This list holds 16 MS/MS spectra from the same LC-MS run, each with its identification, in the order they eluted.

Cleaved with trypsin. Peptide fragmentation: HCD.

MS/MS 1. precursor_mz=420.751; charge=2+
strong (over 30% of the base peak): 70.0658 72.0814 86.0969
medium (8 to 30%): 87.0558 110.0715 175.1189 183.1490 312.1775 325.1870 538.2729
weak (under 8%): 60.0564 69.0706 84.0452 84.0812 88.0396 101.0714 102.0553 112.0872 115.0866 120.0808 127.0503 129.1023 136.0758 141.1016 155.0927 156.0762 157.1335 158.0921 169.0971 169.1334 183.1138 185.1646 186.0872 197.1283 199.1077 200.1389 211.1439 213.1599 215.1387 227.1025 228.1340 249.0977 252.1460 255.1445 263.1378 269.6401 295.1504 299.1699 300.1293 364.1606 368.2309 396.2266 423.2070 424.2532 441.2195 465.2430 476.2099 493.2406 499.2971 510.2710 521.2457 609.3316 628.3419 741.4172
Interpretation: VLEINPR (high)
Formula: C37H65N11O11
Assigned peaks:
70.0658: imm(P)
72.0814: imm(V)
84.0452: imm(E-H2O)
86.0969: imm(L/I)
87.0558: imm(N)
102.0553: imm(E)
112.0872: imm(R-NH3)
158.0921: y1-NH3
175.1189: y1
185.1646: a2
200.1389: internal IN-CO
213.1599: b2
228.1340: internal IN
255.1445: y2-NH3
325.1870: internal INP
499.2971: y4
628.3419: y5
741.4172: y6
Probable second peptide in the scan: VPLNANIPEHR, charge 3, m/z 420.57; its peaks: b2 197.1283, y2 312.1775, b4 424.2532, y3 441.2195, y4 538.2729, b6 609.3316

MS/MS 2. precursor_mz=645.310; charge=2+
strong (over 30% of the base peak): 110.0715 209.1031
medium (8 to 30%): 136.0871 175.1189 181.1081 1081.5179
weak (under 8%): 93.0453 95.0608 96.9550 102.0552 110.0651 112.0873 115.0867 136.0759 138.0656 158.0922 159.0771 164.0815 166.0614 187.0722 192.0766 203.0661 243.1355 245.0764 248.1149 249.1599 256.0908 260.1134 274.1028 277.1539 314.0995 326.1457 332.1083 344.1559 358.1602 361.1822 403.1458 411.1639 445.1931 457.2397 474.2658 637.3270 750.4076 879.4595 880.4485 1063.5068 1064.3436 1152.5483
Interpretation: HASDELYLGER (high); or HASDEIYLGER (very low)
The sequence fits with Ile and with Leu.
Formula: C55H84N16O20
Assigned peaks for the first candidate:
102.0552: imm(E)
110.0715: imm(H)
112.0873: imm(R-NH3)
136.0759: imm(Y)
158.0922: y1-NH3
159.0771: internal AS
175.1189: y1
181.1081: a2
187.0722: internal GE
203.0661: internal SD
209.1031: b2
243.1355: internal EL
245.0764: internal DE
249.1599: internal LY-CO
256.0908: internal ASD-H2O
274.1028: internal ASD
277.1539: internal LY
314.0995: internal SDE-H2O
332.1083: internal SDE
344.1559: y3-NH3
358.1602: internal DEL
361.1822: y3
403.1458: internal ASDE
411.1639: b4
445.1931: internal SDEL
457.2397: y4-NH3
474.2658: y4
637.3270: y5
750.4076: y6
879.4595: y7
1063.5068: y9-H2O
1081.5179: y9
1152.5483: y10

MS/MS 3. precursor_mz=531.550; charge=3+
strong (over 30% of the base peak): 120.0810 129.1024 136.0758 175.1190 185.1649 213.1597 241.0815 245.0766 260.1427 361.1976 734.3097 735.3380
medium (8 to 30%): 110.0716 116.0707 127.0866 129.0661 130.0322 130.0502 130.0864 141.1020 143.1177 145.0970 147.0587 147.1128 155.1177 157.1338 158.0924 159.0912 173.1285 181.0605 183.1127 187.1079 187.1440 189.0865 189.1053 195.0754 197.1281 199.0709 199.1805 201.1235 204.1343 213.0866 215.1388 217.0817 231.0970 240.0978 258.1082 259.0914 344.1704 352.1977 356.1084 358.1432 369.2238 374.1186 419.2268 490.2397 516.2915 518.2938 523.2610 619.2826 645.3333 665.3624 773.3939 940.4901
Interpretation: EEDEEQVDEEWR (very high)
Formula: C65H93N17O30
Assigned peaks:
158.0924: y1-NH3
159.0912: imm(W)
175.1190: y1
231.0970: a2
241.0815: b2-H2O
259.0914: b2
344.1704: y2-NH3
356.1084: b3-H2O
361.1976: y2
374.1186: b3
490.2397: y3
619.2826: y4
734.3097: y5

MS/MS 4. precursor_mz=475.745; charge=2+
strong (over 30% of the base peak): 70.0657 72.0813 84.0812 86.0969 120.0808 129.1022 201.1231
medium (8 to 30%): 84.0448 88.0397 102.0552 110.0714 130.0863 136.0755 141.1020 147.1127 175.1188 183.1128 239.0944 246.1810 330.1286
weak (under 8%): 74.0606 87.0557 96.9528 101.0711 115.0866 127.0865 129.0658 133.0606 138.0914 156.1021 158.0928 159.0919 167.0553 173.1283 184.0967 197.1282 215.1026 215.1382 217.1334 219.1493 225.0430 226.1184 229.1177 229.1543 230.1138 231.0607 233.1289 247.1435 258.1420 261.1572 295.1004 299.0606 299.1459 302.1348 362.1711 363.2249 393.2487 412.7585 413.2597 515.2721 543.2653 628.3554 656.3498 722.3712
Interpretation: DLDDVFVK (high)
Formula: C43H67N9O15
Assigned peaks:
72.0813: imm(V)
84.0812: imm(K-NH3)
86.0969: imm(L/I)
88.0397: a1
120.0808: imm(F)
129.1022: y1-H2O
130.0863: y1-NH3
147.1127: y1
201.1231: a2
215.1026: internal DV
219.1493: internal VF-CO
229.1177: b2
229.1543: y2-NH3
231.0607: internal DD
246.1810: y2
247.1435: internal VF
330.1286: internal DDV
362.1711: internal DVF
393.2487: y3
722.3712: y6

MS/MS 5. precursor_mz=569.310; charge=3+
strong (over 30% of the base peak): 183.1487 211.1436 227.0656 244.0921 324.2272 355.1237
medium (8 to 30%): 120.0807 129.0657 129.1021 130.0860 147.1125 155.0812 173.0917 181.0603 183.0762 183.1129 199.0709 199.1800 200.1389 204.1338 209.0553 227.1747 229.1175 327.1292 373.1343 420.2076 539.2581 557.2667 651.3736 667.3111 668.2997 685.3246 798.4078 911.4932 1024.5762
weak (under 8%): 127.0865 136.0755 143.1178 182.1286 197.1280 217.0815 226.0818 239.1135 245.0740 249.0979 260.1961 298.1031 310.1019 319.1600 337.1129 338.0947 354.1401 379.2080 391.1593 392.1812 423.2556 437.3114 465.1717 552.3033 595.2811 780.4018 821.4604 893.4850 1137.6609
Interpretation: EDQVPLIIIQHTDGK (very high)
Formula: C75H124N20O25
Assigned peaks:
129.1021: y1-H2O
130.0860: y1-NH3
147.1125: y1
204.1338: y2
217.0815: a2
227.0656: b2-H2O
245.0740: b2
319.1600: y3
324.2272: internal PLI
354.1401: internal HTD
355.1237: b3-H2O
373.1343: b3
379.2080: internal IQH
420.2076: y4
437.3114: internal PLII
539.2581: y5-H2O
557.2667: y5
667.3111: y6-H2O
668.2997: y6-NH3
685.3246: y6
780.4018: b14^2
798.4078: y7
893.4850: y8-H2O
911.4932: y8
1024.5762: y9
1137.6609: y10

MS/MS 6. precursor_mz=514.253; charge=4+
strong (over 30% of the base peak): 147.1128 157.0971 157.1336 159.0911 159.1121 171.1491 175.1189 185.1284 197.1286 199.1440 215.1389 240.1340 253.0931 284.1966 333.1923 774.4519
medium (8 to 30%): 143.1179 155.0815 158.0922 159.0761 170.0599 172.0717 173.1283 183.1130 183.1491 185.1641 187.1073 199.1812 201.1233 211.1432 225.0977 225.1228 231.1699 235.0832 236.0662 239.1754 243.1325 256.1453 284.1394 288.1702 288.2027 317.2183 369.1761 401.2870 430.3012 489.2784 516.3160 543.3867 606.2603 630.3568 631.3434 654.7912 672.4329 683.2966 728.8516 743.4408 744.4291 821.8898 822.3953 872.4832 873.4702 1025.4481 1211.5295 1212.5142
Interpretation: ASVGPWEERPGHFGDVWK (high)
Formula: C95H132N26O26
Assigned peaks:
147.1128: y1
159.0761: b2
159.0911: imm(W)
240.1340: b3-H2O
333.1923: y2
728.8516: y12^2
821.8898: y13^2
822.3953: y13^2 M+1

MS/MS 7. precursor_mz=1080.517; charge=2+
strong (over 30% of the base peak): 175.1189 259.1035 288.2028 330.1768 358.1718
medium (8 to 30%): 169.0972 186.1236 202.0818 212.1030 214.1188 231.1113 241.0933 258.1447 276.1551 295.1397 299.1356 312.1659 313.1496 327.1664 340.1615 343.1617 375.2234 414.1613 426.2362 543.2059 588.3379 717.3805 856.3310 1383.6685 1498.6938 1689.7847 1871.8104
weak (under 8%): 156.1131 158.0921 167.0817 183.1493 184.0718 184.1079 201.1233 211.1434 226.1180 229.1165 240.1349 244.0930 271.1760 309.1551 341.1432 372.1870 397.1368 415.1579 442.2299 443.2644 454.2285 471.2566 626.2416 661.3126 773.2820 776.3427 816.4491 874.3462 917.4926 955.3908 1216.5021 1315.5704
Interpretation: GSNVIPNSDETETVENVVEK (high)
Formula: C89H146N24O38
Assigned peaks:
231.1113: a3
241.0933: b3-H2O
258.1447: y2-H2O
259.1035: b3
276.1551: y2
299.1356: internal PNS
330.1768: a4
340.1615: b4-H2O
341.1432: b4-NH3
343.1617: internal VEN
358.1718: b4
375.2234: y3
414.1613: internal PNSD
442.2299: internal VENV
443.2644: a5
454.2285: b5-NH3
471.2566: b5
543.2059: internal PNSDE
588.3379: y5
717.3805: y6
816.4491: y7
917.4926: y8
1689.7847: y15

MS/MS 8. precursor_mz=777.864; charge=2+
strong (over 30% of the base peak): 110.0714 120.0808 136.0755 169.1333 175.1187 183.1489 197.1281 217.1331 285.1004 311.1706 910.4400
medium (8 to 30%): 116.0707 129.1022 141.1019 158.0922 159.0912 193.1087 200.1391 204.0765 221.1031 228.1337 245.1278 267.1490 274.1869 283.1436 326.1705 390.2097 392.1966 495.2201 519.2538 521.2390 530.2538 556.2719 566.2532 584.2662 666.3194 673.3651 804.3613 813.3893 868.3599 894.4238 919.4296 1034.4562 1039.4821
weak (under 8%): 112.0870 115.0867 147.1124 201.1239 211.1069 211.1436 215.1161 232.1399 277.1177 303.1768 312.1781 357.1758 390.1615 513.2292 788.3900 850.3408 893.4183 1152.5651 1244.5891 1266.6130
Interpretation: FYPIDMDNGVEVR (very high)
Formula: C69H103N17O22S
Assigned peaks:
112.0870: imm(R-NH3)
120.0808: imm(F)
136.0755: imm(Y)
158.0922: y1-NH3
175.1187: y1
274.1869: y2
283.1436: a2
326.1705: internal PID
673.3651: y6
788.3900: y7
919.4296: y8
1034.4562: y9
1244.5891: y11

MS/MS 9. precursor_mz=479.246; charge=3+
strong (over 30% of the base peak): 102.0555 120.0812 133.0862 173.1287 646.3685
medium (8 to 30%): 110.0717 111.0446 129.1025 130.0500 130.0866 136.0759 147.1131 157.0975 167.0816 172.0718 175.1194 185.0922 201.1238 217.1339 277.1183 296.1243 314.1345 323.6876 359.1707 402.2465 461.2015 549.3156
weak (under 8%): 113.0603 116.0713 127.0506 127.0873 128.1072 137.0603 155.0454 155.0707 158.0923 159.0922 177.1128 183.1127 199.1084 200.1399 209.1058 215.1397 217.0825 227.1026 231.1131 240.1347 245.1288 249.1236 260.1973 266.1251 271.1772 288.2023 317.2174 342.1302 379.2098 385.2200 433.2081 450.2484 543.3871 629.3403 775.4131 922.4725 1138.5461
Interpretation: SLPSEFEPFNLR (very high)
Formula: C66H98N16O20
Assigned peaks:
102.0555: imm(E)
120.0812: imm(F)
157.0975: internal PS-CO
158.0923: y1-NH3
167.0816: internal PS-H2O
173.1287: a2
175.1194: y1
183.1127: b2-H2O
185.0922: internal PS
199.1084: internal EP-CO
201.1238: b2
217.0825: internal SE
217.1339: internal PF-CO
227.1026: internal EP
245.1288: internal PF
249.1236: internal EF-CO
271.1772: y2-NH3
277.1183: internal EF
288.2023: y2
296.1243: internal PSE-H2O
314.1345: internal PSE
323.6876: y5^2
359.1707: internal PFN
385.2200: y3-NH3
402.2465: y3
461.2015: internal PSEF
549.3156: y4
629.3403: y5-NH3
646.3685: y5
775.4131: y6
922.4725: y7
1138.5461: y9

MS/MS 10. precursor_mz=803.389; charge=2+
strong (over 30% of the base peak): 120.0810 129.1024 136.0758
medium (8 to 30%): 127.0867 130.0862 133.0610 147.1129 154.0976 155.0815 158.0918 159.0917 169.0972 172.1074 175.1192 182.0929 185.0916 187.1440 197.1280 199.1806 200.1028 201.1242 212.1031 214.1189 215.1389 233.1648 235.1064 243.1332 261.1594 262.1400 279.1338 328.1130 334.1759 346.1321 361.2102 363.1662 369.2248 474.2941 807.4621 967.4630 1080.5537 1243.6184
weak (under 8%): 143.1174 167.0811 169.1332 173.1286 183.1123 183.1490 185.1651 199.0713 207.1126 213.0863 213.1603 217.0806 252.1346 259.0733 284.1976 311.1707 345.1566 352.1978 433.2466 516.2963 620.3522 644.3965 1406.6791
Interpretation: QAYYLSMEFLQGR (very high)
Formula: C73H108N18O21S
Assigned peaks:
120.0810: imm(F)
136.0758: imm(Y)
158.0918: y1-NH3
172.1074: a2
175.1192: y1
182.0929: b2-H2O
200.1028: b2
345.1566: b3-H2O
363.1662: b3
620.3522: y5
967.4630: y8
1080.5537: y9
1243.6184: y10
1406.6791: y11

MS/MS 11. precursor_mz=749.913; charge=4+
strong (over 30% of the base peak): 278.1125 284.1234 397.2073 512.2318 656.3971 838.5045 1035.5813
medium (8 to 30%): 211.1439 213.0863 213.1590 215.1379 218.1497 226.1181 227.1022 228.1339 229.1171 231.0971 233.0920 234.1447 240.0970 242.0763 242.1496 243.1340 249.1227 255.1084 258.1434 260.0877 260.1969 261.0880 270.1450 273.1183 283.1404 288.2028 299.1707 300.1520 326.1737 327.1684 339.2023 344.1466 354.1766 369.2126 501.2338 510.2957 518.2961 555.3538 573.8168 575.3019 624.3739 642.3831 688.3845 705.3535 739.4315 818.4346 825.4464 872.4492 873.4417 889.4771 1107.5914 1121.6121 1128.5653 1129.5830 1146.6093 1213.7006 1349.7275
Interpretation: KLDVVSPVPADIDIANSVQPIHIDEIAK (high)
Formula: C134H222N34O43
Assigned peaks:
218.1497: y2
255.1084: internal ANS-H2O
273.1183: internal ANS
284.1234: internal PAD
299.1707: internal IAN
339.2023: b3-H2O
344.1466: internal DID
397.2073: internal PADI
512.2318: internal PADID
518.2961: y9^2
555.3538: b5
573.8168: y10-NH3^2
575.3019: y5
624.3739: b6-H2O
642.3831: b6
688.3845: y6
705.3535: internal PIHIDE
739.4315: b7
825.4464: y7
838.5045: b8
873.4417: y16-NH3^2
889.4771: b25^3
1035.5813: y9
1121.6121: b11
1129.5830: y21^2
1146.6093: y10-NH3
1349.7275: b13

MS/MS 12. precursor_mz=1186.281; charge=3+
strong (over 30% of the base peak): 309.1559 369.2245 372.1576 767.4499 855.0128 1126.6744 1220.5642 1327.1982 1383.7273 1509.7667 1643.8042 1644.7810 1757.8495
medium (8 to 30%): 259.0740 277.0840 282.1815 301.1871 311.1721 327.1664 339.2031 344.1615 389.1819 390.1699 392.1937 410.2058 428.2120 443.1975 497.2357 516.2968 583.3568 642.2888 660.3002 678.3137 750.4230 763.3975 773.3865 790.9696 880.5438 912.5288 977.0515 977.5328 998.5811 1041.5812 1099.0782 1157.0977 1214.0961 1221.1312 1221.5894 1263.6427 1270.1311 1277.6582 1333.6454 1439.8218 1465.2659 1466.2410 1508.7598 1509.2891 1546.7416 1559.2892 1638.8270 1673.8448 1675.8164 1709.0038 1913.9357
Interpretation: IPAGTTSYLVNQDDEEDLRVVDFVIPVNRPGK (very high)
Formula: C157H250N42O52
Assigned peaks:
282.1815: b3
301.1871: y3
311.1721: internal PVN
327.1664: internal PAGT
339.2031: b4
428.2120: internal PAGTT
750.4230: y7-NH3
767.4499: y7
773.3865: b8-H2O
855.0128: y15^2
880.5438: y8
912.5288: y16^2
977.0515: y17^2
1041.5812: y18^2
1099.0782: y19^2
1126.6744: y10
1277.6582: y22^2
1327.1982: y23^2
1383.7273: y24^2
1439.8218: y13
1465.2659: y25^2
1508.7598: y26^2
1559.2892: y27^2
1673.8448: y30^2
1709.0038: y15

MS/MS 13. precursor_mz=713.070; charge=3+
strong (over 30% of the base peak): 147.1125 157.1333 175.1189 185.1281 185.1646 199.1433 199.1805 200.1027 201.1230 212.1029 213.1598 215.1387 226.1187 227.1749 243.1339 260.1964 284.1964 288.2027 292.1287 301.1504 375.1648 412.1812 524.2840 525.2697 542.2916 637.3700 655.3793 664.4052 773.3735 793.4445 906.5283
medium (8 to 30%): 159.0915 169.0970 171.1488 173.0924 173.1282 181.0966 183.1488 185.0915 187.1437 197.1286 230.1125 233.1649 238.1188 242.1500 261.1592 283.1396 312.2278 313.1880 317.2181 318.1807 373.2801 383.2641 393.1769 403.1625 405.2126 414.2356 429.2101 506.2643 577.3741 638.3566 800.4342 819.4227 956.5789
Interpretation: QTAQLIYQTALLESGFLLK (very high)
Formula: C99H161N23O29
Assigned peaks:
147.1125: y1
187.1437: y3^2
212.1029: b2-H2O
230.1125: b2
260.1964: y2
283.1396: b3-H2O
292.1287: internal SGF
301.1504: b3
313.1880: internal AQL
318.1807: internal GFL
373.2801: y3
375.1648: internal YQT-H2O
393.1769: internal YQT
405.2126: internal IYQ
412.1812: b4-NH3
414.2356: internal TAQL
429.2101: b4
506.2643: internal IYQT
524.2840: b5-H2O
525.2697: b5-NH3
542.2916: b5
577.3741: y5
637.3700: b6-H2O
655.3793: b6
664.4052: y6
793.4445: y7
800.4342: b7-H2O
906.5283: y8

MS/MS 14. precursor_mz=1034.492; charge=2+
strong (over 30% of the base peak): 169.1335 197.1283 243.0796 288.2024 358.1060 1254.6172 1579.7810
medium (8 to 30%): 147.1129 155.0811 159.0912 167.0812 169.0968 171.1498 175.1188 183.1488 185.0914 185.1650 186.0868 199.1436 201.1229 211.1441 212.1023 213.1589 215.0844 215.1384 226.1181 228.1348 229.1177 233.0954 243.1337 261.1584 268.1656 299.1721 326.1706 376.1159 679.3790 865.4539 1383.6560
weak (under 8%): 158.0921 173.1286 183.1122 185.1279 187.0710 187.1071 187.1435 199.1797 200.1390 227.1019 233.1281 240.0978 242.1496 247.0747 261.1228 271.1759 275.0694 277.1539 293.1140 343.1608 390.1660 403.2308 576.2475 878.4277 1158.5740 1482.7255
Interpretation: EMDLPVEPYEWYLDLR (very high)
Formula: C96H138N20O29S
Assigned peaks:
158.0921: y1-NH3
159.0912: imm(W)
169.1335: internal PV-CO
175.1188: y1
183.1488: internal LP-CO
197.1283: internal PV
201.1229: internal DL-CO
211.1441: internal LP
227.1019: internal EP
229.1177: internal DL
233.0954: a2
233.1281: internal PY-CO
243.0796: b2-H2O
247.0747: internal MD
261.1228: internal PY
271.1759: y2-NH3
277.1539: internal YL
288.2024: y2
293.1140: internal YE
326.1706: internal DLP
358.1060: b3-H2O
376.1159: b3
390.1660: internal EPY
403.2308: y3
576.2475: internal PYEW
679.3790: y5
865.4539: y6
1254.6172: y9
1383.6560: y10
1482.7255: y11
1579.7810: y12

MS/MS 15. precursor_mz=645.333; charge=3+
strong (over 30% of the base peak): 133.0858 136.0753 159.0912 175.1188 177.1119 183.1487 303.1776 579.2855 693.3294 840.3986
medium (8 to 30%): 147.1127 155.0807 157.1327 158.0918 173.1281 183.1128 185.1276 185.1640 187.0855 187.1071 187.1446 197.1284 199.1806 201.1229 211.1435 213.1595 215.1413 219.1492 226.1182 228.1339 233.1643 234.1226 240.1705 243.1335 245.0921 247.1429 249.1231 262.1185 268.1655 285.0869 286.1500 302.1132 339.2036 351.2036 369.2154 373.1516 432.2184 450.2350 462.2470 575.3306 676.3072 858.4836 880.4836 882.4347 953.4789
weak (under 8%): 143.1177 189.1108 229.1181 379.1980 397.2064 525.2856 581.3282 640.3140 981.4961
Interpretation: LEGPIAWDVLFNFEQR (very high)
Formula: C91H132N22O25
Assigned peaks:
158.0918: y1-NH3
159.0912: imm(W)
175.1188: y1
215.1413: a2
243.1335: b2
268.1655: internal GPI
286.1500: y2-NH3
303.1776: y2
339.2036: internal GPIA
369.2154: a4
373.1516: internal AWD
379.1980: b4-H2O
397.2064: b4
432.2184: y3
579.2855: y4
581.3282: b6
676.3072: y5-NH3
693.3294: y5
840.3986: y6
882.4347: b8
953.4789: y7
981.4961: b9

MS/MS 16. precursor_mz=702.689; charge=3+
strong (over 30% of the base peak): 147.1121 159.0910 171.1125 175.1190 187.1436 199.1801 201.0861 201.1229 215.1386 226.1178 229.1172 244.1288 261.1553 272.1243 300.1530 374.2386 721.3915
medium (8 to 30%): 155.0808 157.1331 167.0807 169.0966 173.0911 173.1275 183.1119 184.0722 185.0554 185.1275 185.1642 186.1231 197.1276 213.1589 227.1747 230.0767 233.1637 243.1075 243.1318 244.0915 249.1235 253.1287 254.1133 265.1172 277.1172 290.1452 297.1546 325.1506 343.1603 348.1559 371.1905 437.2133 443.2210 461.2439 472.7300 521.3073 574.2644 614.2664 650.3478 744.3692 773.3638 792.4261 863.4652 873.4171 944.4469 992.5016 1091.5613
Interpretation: LSNQMGLEAAVEAAAEFLNK (very high)
Formula: C91H148N24O31S
Assigned peaks:
147.1121: y1
173.1275: a2
183.1119: b2-H2O
201.1229: b2
244.1288: y2-NH3
254.1133: internal EAA-H2O
261.1553: y2
272.1243: internal EAA
297.1546: b3-H2O
300.1530: internal GLE
343.1603: internal EAAA
348.1559: internal AEF
371.1905: internal GLEA
374.2386: y3
443.2210: b4
521.3073: y4
574.2644: b5
614.2664: b6-NH3
650.3478: y5
721.3915: y6
744.3692: b7
792.4261: y7
863.4652: y8
873.4171: b8
944.4469: b9
992.5016: y9
1091.5613: y10